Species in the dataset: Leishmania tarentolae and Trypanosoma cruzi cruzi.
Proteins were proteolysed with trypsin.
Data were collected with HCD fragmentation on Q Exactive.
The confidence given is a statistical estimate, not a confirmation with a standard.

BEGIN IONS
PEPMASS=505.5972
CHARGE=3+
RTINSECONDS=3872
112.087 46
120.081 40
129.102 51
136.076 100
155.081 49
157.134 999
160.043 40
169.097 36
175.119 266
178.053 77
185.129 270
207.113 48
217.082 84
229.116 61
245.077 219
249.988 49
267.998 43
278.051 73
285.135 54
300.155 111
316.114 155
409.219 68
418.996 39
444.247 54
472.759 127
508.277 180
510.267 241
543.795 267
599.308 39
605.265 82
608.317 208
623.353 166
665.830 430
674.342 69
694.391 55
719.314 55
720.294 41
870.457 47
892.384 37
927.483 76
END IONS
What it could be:
1) ALDEAAGPVC(cam)SIRR (99%)
Mods: carbamidomethylation on C10; Monoisotopic mass: 1513.7671 Da; Precursor mass error: +1.8 ppm; Matched intensity: 73%; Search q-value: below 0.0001; Source protein: Uncharacterized protein (LtaPh_0304900, A0A640KCT2); Protein's organism: Leishmania tarentolae
What each peak is: imm(R-NH3) 112.087; int GP 155.081; a2 157.134; y1 175.119; b2 185.129; int DE-CO 217.082; int LD 229.116; int DE 245.077; b3 300.155; int DEA 316.114; y7++ 444.247; y8++ 472.759; y9++ 508.277; y10++ 543.795; y11-H2O++ 599.308; y11++ 608.317; y12++ 665.830; y5-NH3 674.342; y7-NH3 870.457; y8-NH3 927.483